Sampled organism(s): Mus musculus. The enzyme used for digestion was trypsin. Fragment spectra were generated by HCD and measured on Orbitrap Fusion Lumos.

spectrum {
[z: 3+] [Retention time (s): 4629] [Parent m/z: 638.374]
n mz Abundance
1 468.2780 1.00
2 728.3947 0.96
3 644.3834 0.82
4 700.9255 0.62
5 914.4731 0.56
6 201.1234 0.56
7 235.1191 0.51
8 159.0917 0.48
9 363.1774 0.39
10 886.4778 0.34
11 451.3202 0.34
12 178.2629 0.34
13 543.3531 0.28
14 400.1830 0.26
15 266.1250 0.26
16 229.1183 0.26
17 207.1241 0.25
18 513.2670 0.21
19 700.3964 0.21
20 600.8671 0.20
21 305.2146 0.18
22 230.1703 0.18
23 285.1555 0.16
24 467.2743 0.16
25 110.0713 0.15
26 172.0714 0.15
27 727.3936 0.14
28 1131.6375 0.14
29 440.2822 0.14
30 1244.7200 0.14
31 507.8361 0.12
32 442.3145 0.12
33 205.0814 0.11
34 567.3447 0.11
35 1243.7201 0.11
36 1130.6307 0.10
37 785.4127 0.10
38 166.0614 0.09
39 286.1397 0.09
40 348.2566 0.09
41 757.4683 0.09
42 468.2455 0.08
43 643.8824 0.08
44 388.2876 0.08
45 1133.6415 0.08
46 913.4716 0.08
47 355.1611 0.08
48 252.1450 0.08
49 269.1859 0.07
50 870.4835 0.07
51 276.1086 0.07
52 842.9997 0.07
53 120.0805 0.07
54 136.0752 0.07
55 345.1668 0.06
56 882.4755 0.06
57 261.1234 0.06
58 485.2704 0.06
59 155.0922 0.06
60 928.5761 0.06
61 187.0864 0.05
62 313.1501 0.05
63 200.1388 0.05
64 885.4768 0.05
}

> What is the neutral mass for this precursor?
The value is 1912.100 Da, the product of (m/z − 1.00728) and 3.

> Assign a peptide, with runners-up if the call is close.
DIGNIISDAMK[TMTpro]K[TMTpro] [confident]

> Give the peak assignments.
a2	201.1234
b2	229.1183
internal IGN	285.1555
b3	286.1397
intact tag	305.2146
b4	400.1830
y2++	442.3145
y1	451.3202
a5	485.2704
y3++	507.8361
b5	513.2670
y4++	543.3531
y5++	600.8671
y6++	644.3834
y7++	700.9255
y8++	757.4683
y10++	842.9997

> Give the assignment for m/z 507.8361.
Ion: y3++. m/z: 507.8361. Corresponds to the last 3 residues (MKK), charge 2+.

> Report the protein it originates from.
60 kDa heat shock protein, mitochondrial (Hspd1, P63038), residues 181 to 192.